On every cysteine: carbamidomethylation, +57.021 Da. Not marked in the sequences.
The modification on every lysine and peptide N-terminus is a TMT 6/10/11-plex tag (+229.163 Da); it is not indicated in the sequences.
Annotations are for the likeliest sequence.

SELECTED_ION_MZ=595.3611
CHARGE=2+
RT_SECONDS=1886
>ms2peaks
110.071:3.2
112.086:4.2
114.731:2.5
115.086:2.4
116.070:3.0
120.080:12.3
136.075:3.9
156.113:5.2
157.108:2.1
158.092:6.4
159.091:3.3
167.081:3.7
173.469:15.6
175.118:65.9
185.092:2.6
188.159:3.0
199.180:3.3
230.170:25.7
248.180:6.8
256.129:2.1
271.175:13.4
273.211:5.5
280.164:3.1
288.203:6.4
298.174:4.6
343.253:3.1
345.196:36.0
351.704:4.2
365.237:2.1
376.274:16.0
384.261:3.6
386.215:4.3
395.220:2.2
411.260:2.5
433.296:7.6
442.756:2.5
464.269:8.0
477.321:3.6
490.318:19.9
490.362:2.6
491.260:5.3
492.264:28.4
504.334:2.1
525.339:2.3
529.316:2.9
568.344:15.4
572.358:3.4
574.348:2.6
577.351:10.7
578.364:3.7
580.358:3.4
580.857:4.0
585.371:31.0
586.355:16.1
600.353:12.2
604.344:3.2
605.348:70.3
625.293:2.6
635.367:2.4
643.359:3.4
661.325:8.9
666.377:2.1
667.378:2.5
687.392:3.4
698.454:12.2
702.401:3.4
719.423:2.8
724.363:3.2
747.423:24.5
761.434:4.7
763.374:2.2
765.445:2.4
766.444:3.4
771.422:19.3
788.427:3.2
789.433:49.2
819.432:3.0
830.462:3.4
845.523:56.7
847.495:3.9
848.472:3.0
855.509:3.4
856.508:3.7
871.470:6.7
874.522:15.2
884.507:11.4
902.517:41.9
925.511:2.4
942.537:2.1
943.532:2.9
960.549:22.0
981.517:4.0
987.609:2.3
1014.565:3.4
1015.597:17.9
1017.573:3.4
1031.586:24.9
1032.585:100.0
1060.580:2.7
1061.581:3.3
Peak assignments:
b3 605.348
y1 175.118
y7 845.523
b5 789.433
b6 902.517
b1 345.196
y5 585.371
b2 492.264
tag ion 230.170
b5-H2O 771.422
b7 1015.597
precursor-H2O^2+ 586.355
y5-NH3 568.344
a6 874.522
y2-NH3 271.175
imm. F 120.080
y6 698.454
b6-H2O 884.507
a3 577.351
a2 464.269
y1-NH3 158.092
y2 288.203
a5 761.434
internal-LPS 298.174
imm. R-NH3 112.086
internal-PS-H2O 167.081
y3-NH3 384.261
b4 702.401
internal-LPS-H2O 280.164
internal-PS 185.092
internal-LPSL 411.260
a7 987.609
y1-H2O 157.108
Leading candidate: DFLPSLLR 99%
Elemental formula: C53[13C]4H93N12[15N]O14; Theoretical neutral mass: 1188.7069 Da; Mass error: +0.6 ppm; Explained intensity: 58%; Bonds covered: 7 of 7; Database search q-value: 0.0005; Taxon: Chaetomium thermophilum; Measured neutral mass: 1188.708 Da; Order not fixed by the main ion series: none

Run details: Source organism: Thermochaetoides thermophila. Conditions of this sample: strain: CGMCC 3.17990; material: mycelium; medium: CCM medium; time: 3 days growth; temperature: 30, 50 and 55 °C mixed in one TMT set; fraction: 5. Protein cleavage by trypsin. Data were collected with HCD fragmentation on Q Exactive Plus.